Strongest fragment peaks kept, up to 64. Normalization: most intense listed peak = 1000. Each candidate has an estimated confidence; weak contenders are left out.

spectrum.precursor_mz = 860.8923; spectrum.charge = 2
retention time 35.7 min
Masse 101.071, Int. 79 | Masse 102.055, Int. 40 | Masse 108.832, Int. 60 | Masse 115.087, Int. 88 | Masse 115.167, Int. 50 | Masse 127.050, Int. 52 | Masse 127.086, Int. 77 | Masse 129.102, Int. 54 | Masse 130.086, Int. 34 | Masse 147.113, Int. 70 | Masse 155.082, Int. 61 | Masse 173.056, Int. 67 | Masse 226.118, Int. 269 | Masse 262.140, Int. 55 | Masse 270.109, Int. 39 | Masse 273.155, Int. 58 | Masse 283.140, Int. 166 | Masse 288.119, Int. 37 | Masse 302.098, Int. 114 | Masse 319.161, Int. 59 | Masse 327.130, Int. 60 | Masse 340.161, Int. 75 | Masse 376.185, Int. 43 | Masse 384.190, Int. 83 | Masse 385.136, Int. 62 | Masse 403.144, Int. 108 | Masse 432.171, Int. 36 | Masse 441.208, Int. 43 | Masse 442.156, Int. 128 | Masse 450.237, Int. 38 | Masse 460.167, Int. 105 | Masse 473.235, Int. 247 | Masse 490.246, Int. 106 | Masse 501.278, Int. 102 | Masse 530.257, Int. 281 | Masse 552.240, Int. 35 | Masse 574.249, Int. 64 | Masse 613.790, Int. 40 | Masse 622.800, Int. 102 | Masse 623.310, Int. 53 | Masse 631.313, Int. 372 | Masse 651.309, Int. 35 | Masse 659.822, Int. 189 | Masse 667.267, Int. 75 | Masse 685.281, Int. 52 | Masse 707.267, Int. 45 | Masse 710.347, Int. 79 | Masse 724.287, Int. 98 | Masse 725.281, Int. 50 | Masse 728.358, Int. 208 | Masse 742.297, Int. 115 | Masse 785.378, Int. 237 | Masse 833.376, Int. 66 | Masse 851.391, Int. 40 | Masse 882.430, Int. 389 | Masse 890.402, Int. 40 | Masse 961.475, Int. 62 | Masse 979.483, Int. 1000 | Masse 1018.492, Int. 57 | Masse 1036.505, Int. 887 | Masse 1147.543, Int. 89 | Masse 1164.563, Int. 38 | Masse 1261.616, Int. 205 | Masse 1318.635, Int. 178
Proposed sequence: N(+0.98)GETGPQGPPGPTGPGGDK (98%)
Calculated monoisotopic mass: 1719.7700 Da; Precursor error: +0.0 ppm; Bond coverage: 16 of 18; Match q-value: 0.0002; Species: Homo sapiens; Order not fixed by the main ion series: N1-G2, P12-T13
Fragment matches: 979.483 -> y11; 1036.505 -> y12; 882.430 -> y10; 530.257 -> y6; 226.118 -> PQ internal; 473.235 -> y5; 785.378 -> y9; 728.358 -> y8; 1261.616 -> y14; 659.822 -> y15^2; 1318.635 -> y15; 283.140 -> GPQ internal; 442.156 -> b5-H2O; 742.297 -> b8; 302.098 -> b3; 403.144 -> b4; 490.246 -> y11^2; 460.167 -> b5; 622.800 -> y14-NH3^2; 724.287 -> b8-H2O; 1147.543 -> y13-NH3; 384.190 -> y9-H2O^2; 101.071 -> Q immonium; 710.347 -> y16^2; 127.086 -> GP-CO internal; 667.267 -> b7-H2O; 340.161 -> GPQG internal; 147.113 -> y1; 173.056 -> b2; 961.475 -> y11-H2O; 385.136 -> b4-H2O; 155.082 -> GP internal; 327.130 -> PGGD internal; 319.161 -> y3; 1018.492 -> y12-H2O; 262.140 -> y2; 129.102 -> y1-H2O; 685.281 -> b7; 376.185 -> y4; 102.055 -> E immonium; 270.109 -> GET-H2O internal; 450.237 -> PPGPT internal; 1164.563 -> y13; 288.119 -> GET internal; 432.171 -> a5; 651.309 -> y15-NH3^2; 130.086 -> y1-NH3

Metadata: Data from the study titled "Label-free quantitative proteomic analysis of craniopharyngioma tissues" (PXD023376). Sample origin: Homo sapiens. Label-free proteomic comparison of the two craniopharyngioma subtypes, adamantinomatous (ACP) and papillary (PCP), using frozen tumor tissue. Six ACP and six PCP tumors were each analysed by single-run LC-MS/MS to find subtype-associated protein changes. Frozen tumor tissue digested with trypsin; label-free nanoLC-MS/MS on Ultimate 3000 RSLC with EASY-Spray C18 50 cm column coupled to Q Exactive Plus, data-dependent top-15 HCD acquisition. Sample conditions: material: tumor tissue; clinical group: papillary craniopharyngioma. Digest: trypsin. The fragmentation method was HCD, and the measurements were made on Q Exactive Plus.